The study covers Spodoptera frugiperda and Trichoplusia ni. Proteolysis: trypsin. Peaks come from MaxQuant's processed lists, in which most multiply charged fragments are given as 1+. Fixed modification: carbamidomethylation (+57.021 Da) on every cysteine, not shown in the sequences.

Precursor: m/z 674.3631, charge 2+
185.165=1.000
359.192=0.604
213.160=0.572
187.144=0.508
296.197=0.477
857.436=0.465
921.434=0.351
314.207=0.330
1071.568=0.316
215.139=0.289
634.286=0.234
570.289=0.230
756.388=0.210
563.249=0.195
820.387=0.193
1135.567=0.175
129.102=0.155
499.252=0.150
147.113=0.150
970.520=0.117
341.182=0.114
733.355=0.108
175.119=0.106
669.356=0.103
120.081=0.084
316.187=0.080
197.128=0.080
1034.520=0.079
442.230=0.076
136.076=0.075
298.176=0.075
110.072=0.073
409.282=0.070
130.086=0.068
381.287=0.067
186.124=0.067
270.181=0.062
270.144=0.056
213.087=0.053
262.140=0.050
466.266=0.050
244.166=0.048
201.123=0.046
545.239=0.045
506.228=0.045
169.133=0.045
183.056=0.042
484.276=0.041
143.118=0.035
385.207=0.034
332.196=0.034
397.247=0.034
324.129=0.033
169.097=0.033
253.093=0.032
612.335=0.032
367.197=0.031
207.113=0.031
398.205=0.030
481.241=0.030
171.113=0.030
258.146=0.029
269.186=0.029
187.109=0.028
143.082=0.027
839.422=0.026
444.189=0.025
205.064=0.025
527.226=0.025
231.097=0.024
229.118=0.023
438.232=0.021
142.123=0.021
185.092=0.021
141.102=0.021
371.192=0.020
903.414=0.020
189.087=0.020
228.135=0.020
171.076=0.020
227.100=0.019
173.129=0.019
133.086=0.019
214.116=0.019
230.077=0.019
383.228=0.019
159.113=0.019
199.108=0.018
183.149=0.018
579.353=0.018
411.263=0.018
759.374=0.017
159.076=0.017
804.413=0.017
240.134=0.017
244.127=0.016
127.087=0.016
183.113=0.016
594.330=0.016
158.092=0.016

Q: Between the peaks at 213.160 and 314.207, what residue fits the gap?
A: The spacing of 101.047 matches threonine (T), whose residue mass is 101.048.

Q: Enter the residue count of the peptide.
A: Peptide length = 13 residues.

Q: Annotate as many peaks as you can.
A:
  147.113 y1 +K
  262.140 y2 +D
  359.192 y3 +P
  506.228 y4 +M[+15.9949]
  563.249 y5 +G
  634.286 y6 +A
  733.355 y7 +V
  820.387 y8 +S
  921.434 y9 +T
  1034.520 y10 +I
  1135.567 y11 +T
  213.160 b2 +VI
  314.207 b3 +T
  129.102 y1-H2O
  130.086 y1-NH3
  244.127 y2-H2O
  341.182 y3-H2O
  442.230 y4-CH4SO
  499.252 y5-CH4SO
  545.239 y5-H2O
  570.289 y6-CH4SO
  669.356 y7-CH4SO
  756.388 y8-CH4SO
  857.436 y9-CH4SO
  970.520 y10-CH4SO
  1071.568 y11-CH4SO
  296.197 b3-H2O
  409.282 b4-H2O
  185.165 a2
  143.118 internal VA-CO
  159.113 internal SV-CO
  169.097 internal SV-H2O
  171.076 internal TS-H2O
  171.113 internal VA
  185.092 internal PD-CO
  187.109 internal SV
  187.144 internal IT-CO
  189.087 internal TS
  197.128 internal IT-H2O
  205.064 internal GM[+15.9949]
  213.087 internal PD
  215.139 internal IT
  228.135 internal VAG
  240.134 internal SVA-H2O
  258.146 internal SVA
  298.176 internal TIT-H2O
  316.187 internal TIT

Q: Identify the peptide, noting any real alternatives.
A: VITITSVAGM[+15.9949]PDK
Posterior probability: 99%

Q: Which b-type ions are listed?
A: b2 and b3.